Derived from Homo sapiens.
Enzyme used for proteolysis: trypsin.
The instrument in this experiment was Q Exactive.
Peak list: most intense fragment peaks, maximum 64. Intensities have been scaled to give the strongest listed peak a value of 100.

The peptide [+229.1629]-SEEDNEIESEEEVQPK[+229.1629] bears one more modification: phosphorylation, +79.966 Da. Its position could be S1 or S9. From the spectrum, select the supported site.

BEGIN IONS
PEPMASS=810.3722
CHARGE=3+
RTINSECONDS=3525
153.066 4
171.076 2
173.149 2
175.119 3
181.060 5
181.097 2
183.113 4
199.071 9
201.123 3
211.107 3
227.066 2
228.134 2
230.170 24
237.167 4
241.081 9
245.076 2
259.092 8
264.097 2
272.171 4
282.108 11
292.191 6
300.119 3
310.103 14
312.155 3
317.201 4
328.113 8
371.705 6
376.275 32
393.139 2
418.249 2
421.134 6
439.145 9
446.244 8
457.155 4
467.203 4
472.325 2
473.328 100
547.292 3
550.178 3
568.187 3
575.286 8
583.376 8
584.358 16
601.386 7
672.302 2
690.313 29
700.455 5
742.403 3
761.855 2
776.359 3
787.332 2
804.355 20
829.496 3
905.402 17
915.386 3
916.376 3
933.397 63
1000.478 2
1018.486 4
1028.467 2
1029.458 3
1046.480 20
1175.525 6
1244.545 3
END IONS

It sits on S9: [+229.1629]-SEEDNEIES[+79.9663]EEEVQPK[+229.1629]. Fits S9, not S1: b4 at 690.313, b6 at 933.397 and b7 at 1046.480.

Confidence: 0.99
Fragment matches:
376.275: y1
473.328: y2
237.167: y2^2
601.386: y3
700.455: y4
829.496: y5
317.201: b1
446.244: b2
575.286: b3
690.313: b4
804.355: b5
933.397: b6
1046.480: b7
1175.525: b8
583.376: y3-H2O
584.358: y3-NH3
672.302: b4-H2O
787.332: b5-NH3
915.386: b6-H2O
916.376: b6-NH3
1028.467: b7-H2O
1029.458: b7-NH3
1244.545: b9-H3PO4
418.249: a2
547.292: a3
776.359: a5
905.402: a6
1018.486: a7
227.066: internal-ED-H2O
228.134: internal-VQ
241.081: internal-EE-H2O
245.076: internal-ED
259.092: internal-EE
230.170: whole tag